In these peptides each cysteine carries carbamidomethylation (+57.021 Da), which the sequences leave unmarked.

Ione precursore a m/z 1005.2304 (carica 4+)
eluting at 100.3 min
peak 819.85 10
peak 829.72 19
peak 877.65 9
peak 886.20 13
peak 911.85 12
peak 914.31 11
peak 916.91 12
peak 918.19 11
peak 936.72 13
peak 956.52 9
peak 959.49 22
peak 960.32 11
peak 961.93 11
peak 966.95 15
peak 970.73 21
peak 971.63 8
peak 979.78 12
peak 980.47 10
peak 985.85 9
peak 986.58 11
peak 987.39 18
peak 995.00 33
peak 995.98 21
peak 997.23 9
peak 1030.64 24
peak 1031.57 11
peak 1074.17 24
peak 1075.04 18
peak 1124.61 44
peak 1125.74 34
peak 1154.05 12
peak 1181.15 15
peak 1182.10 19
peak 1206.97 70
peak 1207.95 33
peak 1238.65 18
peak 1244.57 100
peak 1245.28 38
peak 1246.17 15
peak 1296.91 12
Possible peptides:
- TWLCGGVIVHEEYIITSAACIEDAEHFYVVSGTYK [0.90]
Mods: only the fixed ones
Bonds covered: 8 of 34
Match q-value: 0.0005
Protein: Peptidase S1 domain-containing protein (PMACD_LOCUS12255, A0A821VT59)
Measured neutral mass: 4016.892 Da
Order taken from the database: T1-W2, C4-V9, H10-I14, A19-K35
Annotated peaks:
886.20	b15²⁺
936.72	b16²⁺
986.58	b9
995.00	y17²⁺
1030.64	y18²⁺
1074.17	y19²⁺
1124.61	y20²⁺
1181.15	y21²⁺
1206.97	y32³⁺
1244.57	y33³⁺

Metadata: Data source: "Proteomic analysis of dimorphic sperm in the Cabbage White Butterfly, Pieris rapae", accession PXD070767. Species: Pieris rapae rapae. Experimental condition: health: wild-caught adult male. Proteolytic enzyme: trypsin. Mass spectrometer: Orbitrap Fusion Lumos. Fragmentation method: CID. Fragments were measured at unit resolution, so match them within 0.5 m/z.